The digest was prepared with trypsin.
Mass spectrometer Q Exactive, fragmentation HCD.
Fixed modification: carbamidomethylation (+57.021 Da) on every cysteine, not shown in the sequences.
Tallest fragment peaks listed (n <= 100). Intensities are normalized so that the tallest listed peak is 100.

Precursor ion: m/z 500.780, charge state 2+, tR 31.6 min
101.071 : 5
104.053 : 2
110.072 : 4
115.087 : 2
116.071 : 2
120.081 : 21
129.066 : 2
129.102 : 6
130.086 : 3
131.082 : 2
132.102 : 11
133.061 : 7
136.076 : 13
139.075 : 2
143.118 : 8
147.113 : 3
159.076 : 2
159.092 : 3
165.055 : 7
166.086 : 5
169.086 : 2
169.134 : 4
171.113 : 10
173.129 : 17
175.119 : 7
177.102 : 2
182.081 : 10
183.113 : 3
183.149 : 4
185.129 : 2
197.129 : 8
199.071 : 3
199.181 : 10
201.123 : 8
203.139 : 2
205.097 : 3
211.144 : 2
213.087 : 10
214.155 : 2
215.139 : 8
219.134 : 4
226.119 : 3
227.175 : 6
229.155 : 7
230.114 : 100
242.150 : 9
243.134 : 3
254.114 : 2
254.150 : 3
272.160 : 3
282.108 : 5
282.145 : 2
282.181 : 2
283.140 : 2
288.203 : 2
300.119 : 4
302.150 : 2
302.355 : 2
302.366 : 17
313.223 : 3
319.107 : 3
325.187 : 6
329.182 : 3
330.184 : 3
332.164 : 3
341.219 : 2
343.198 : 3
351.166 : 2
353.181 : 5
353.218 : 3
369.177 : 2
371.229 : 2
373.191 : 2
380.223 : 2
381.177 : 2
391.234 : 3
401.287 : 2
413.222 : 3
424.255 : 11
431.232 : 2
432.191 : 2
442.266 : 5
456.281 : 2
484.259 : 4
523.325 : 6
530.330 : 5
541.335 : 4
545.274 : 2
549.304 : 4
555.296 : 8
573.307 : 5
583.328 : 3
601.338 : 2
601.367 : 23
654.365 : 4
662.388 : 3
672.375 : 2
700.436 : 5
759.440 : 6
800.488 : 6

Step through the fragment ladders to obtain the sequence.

The precursor sits at m/z 500.780 with charge 2+, so the neutral mass is 999.545 Da.

y ions: C-terminus first, starting mass water plus a proton (19.018):
y1 133.061: +114.043 = N
y2 230.114: +97.053 = P
y3 329.182: +99.068 = V
Subtract the last y ion from the whole peptide (MH+): 671.37 = a stretch of undetermined residues

b series, read from the N-terminus, starting from a proton (1.007):
b2 171.113: +170.106 = maybe A + V, or G + L/I; order not shown
b3 242.150: +71.037 = A
b4 341.219: +99.069 = V
b5 442.266: +101.047 = T
b6 541.335: +99.069 = V
b7 672.375: +131.040 = M
What is left from the last b ion to MH+ less water: 310.17 = a stretch of undetermined residues

Putting the steps together: <gap 170.106>AVTVMVPN. This is not a full sequence.

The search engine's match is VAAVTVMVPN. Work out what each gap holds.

Gap 170.106 -> VA (170.106)
Total: 999.542 Da calculated, 999.545 Da from the precursor.

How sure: 99%
Ion assignments: imm M (104.053); y1 (133.061); a2 (143.118); b2 (171.113); y2-NH3 (213.087); a3 (214.155); y2 (230.114); b3 (242.150); internal-AVT-H2O (254.150); internal-AVT (272.160); a4 (313.223); y3 (329.182); internal-VMV (330.184); internal-TVM (332.164); b4 (341.219); internal-AAVT (343.198); internal-AVTV (371.229); b5-H2O (424.255); internal-VTVM (431.232); b5 (442.266); b6-H2O (523.325); b6 (541.335); b7-H2O (654.365); b7 (672.375)